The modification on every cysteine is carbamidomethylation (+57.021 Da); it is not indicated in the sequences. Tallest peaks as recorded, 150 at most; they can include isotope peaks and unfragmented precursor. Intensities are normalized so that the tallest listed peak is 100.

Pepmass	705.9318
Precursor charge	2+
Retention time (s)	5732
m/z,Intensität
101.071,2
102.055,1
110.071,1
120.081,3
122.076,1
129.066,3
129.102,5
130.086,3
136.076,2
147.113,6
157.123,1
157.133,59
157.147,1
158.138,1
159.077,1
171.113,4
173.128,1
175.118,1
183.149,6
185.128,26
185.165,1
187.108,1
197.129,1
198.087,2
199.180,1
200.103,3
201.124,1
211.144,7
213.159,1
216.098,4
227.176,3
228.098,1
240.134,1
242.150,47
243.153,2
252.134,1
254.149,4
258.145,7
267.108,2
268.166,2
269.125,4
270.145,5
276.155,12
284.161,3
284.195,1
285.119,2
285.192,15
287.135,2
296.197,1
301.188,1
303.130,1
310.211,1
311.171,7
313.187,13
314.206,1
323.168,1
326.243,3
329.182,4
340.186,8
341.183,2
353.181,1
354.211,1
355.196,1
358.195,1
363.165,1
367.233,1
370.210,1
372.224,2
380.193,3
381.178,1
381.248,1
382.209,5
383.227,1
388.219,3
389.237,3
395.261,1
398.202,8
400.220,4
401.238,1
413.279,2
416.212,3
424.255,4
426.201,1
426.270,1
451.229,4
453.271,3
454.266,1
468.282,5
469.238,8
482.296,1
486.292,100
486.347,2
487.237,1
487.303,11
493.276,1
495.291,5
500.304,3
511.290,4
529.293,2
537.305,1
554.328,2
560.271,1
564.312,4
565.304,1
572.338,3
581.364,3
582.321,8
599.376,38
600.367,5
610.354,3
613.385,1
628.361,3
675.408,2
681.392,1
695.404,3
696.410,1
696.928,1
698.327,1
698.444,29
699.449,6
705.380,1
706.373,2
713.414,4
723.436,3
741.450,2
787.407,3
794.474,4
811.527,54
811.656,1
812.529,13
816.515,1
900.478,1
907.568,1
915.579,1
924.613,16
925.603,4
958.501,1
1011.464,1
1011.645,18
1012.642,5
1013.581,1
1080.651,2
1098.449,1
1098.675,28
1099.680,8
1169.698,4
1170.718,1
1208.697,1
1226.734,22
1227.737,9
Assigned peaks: y1 +K 147.113, y2 +E 276.155, y3 +I 389.237, y4 +P 486.292, y5 +L 599.376, y6 +V 698.444, y7 +L 811.527, y8 +I 924.613, y9 +S 1011.645, y10 +S 1098.675, y12 +GA 1226.734, b2 +AL 185.128, b3 +G 242.150, b4 +A 313.187, b5 +S 400.220, b8 +SIL 713.414, y1-H2O 129.102, y1-NH3 130.086, y2-H2O 258.145, y4-H2O 468.282, y5-H2O 581.364, b5-H2O 382.209, b6-H2O 469.238, b7-H2O 582.321, b8-H2O 695.404, b9-H2O 794.474, b10-H2O 907.568, a2 157.133, a4 285.192, a5 372.224, parent-H2O^2 696.928, internal GA-CO 101.071, internal GA 129.066, internal AS 159.077, internal LG 171.113, internal SI-CO 173.128, internal LP-CO 183.149, internal LV-CO 185.165, internal GAS-H2O 198.087, internal IL-CO 199.180, internal SI 201.124, internal LP 211.144, internal LV 213.159, internal GAS 216.098, internal IL 227.176, internal SIL-H2O 296.197, internal GASS 303.130, internal VLP 310.211, internal SIL 314.206, internal ILV 326.243, internal LGAS 329.182, internal PIE 340.186, internal SSIL 401.238, internal LPIE 453.271, imm(E) 102.055, a2 iso1 158.138, b3 iso1 243.153, b8-H2O iso1 696.410, y6 iso1 699.449, y7 iso1 812.529, y9 iso1 1012.642, y10 iso1 1099.680, y12 iso1 1227.737
Peptide call: ALGASSILVLPIEK 99%
Modified residues: none; Chemical formula: C65H115N15O19; Backbone bonds with an ion: 12 of 13; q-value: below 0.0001; Source protein: ATP phosphoribosyltransferase (hisG, Q8X8T4)

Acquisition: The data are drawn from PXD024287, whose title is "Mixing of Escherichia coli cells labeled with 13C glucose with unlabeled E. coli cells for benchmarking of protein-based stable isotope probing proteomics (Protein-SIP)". The biological material was derived from Escherichia coli. Recorded for this sample: strain: K-12; material: cell pellet; medium: M9 minimal medium with glucose. Cleaved with trypsin. Fragmentation was carried out by HCD, with Q Exactive Plus as the instrument.